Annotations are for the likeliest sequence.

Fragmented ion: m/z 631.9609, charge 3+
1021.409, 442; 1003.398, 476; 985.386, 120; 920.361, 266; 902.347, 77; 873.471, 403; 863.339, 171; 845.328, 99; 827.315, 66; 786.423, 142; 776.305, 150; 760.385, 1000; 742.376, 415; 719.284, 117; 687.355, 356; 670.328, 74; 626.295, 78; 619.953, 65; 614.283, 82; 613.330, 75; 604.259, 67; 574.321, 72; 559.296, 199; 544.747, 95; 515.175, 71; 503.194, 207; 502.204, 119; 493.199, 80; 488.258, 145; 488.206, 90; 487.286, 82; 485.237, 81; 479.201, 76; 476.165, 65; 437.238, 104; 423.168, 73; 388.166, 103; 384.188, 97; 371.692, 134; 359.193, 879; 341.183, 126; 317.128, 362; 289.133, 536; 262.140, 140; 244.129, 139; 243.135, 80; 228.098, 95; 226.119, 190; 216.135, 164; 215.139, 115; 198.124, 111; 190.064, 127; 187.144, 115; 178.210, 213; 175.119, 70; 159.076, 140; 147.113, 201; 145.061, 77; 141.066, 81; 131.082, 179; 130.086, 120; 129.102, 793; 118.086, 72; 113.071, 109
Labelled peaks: y1 +K = 147.113, y2 +D = 262.140, y3 +P = 359.193, y4 +K = 487.286, y5 +S = 574.321, y7 +EG = 760.385, y8 +L = 873.471, y8^2 = 437.238, b2 +GT = 159.076, b6 = 604.259, b7 +N[+0.9840] = 719.284, b8 +G = 776.305, b9 +S = 863.339, b10 +G = 920.361, b11 +T = 1021.409, y1-H2O = 129.102, y1-NH3 = 130.086, y2-H2O = 244.129, y3-H2O = 341.183, y6-H2O = 613.330, y7-H2O = 742.376, y7-H2O^2 = 371.692, b2-H2O = 141.066, b3-H2O = 228.098, b9-H2O = 845.328, b9-H2O^2 = 423.168, b10-H2O = 902.347, b11-H2O = 1003.398, b11-H2O^2 = 502.204, a2 = 131.082, GS internal = 145.061, TL-CO internal = 187.144, SK-H2O internal = 198.124, TL internal = 215.139, SK internal = 216.135, LE internal = 243.135
Proposed peptides: {"GTSDKN[+0.9840]N[+0.9840]GSGTLEGSKPDK": "high"}
Precursor mass error: +0.5 ppm; Matched intensity: 67%; Neutral mass: 1892.861 Da; Residues whose order the peaks leave open: G1-T2, S3-N6, E13-G14

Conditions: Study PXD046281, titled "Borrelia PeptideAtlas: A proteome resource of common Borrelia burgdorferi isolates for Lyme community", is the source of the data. Organism(s): Borreliella burgdorferi. Experimental condition: run type: fraction series; strain: B31-5A4; extract: total proteome, high pH reversed-phase fractionation; fraction: fraction 4.